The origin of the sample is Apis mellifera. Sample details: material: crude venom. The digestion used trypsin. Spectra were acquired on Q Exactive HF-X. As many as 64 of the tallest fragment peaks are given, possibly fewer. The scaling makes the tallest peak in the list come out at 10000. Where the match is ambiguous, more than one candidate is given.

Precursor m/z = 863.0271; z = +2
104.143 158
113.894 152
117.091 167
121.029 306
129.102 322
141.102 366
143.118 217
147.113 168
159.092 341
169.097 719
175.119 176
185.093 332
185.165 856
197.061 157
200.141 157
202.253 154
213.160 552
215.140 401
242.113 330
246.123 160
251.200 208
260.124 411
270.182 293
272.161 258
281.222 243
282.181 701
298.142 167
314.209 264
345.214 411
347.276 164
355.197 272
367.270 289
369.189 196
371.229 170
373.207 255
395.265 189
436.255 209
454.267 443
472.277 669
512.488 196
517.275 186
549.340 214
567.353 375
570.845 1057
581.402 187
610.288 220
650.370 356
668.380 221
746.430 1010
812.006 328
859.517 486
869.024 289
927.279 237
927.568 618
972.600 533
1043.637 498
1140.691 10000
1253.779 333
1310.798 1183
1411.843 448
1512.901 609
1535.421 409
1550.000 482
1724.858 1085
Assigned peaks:
175.119: y1 +R
746.430: y5
859.517: y6 +I
972.600: y7 +L
1043.637: y8 +A
1140.691: y9 +P
570.845: y9^2
1253.779: y10 +L
1310.798: y11 +G
1411.843: y12 +T
1512.901: y13 +T
213.160: b2 +VL
314.209: b3 +T
472.277: b5 +TG
454.267: b5-18
567.353: b6-18
185.165: a2
141.102: int PA-28
169.097: int PA
215.140: int LT
242.113: int TTG-18
260.124: int TTG
272.161: int TGL
282.181: int LPA
373.207: int LTTG
395.265: int LPAL
668.380: int PALISW
159.092: immonium W
Ranked matches:
#1 VLTTGLPALISWIK(+57.02)R, likely